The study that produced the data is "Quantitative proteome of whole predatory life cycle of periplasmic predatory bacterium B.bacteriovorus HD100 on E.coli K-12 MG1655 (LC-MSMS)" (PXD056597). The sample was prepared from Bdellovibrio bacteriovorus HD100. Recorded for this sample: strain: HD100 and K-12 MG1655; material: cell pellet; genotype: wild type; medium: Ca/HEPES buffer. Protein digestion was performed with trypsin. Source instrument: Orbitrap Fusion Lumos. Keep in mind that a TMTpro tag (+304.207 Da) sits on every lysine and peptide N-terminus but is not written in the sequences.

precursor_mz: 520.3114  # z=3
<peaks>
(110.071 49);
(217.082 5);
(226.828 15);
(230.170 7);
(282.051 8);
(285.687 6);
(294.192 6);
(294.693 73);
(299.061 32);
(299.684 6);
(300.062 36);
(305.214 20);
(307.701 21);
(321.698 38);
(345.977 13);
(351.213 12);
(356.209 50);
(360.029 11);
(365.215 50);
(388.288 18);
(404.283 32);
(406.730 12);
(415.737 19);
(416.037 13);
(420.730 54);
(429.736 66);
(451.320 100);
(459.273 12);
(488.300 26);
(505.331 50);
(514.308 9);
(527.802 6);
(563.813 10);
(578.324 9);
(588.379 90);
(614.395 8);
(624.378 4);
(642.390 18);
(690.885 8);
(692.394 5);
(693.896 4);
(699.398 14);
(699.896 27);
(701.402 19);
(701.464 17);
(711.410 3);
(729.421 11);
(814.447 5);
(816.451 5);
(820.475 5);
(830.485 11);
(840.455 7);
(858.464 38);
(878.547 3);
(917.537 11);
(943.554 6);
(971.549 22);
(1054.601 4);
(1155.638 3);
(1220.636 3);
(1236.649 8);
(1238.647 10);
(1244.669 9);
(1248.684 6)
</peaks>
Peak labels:
  451.32 y1 +K
  588.38 y2 +H
  294.69 y2++
  701.46 y3 +I
  917.54 y5 +SE
  459.27 y5++
  1054.60 y6 +H
  527.80 y6++
  1155.64 y7 +T
  578.32 y7++
  404.28 b1 +V
  505.33 b2 +T
  642.39 b3 +H
  321.70 b3++
  729.42 b4 +S
  365.22 b4++
  858.46 b5 +E
  429.74 b5++
  971.55 b6 +I
  624.38 b3-H2O
  711.41 b4-H2O
  356.21 b4-H2O++
  840.46 b5-H2O
  420.73 b5-H2O++
  614.40 a3
  943.55 a6
  514.31 precursor-H2O+++
  217.08 internal-SE
  110.07 immonium H
  305.21 cleaved tag
Matches:
* VTHSEIHK (confidence 0.50)
* VTHSELHK (confidence 0.50)